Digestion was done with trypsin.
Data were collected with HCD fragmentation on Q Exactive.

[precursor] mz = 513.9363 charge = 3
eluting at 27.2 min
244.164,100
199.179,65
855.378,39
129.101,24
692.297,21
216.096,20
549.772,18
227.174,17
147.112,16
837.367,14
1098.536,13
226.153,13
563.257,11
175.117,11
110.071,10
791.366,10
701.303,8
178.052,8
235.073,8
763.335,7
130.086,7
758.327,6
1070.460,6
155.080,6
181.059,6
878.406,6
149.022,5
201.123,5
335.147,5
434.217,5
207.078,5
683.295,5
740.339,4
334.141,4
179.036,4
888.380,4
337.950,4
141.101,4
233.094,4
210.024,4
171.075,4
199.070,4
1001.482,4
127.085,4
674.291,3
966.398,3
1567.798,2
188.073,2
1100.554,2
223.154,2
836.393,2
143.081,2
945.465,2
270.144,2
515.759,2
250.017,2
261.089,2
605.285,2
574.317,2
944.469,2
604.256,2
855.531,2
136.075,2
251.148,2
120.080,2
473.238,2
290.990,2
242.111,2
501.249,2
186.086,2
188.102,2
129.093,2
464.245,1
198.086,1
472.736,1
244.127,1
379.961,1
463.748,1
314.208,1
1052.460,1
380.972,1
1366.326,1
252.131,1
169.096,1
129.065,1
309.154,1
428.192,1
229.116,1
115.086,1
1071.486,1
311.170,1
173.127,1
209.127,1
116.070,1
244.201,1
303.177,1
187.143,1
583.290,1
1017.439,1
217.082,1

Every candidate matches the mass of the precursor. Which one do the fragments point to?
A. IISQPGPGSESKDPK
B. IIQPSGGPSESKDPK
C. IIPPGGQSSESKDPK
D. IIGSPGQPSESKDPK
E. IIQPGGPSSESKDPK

Option A.

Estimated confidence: 99%
Labelled peaks: 147.11 y1, 244.16 y2, 574.32 y5, 944.47 y9, 472.74 y9²⁺, 1001.48 y10, 501.25 y10²⁺, 1098.54 y11, 549.77 y11²⁺, 227.17 b2, 314.21 b3, 129.10 y1-H2O, 130.09 y1-NH3, 226.15 y2-H2O, 605.29 y12-NH3²⁺, 199.18 a2, 242.11 internal PGS, 252.13 internal PGP, 309.15 internal PGPG, 473.24 y9²⁺+i, 945.47 y9+i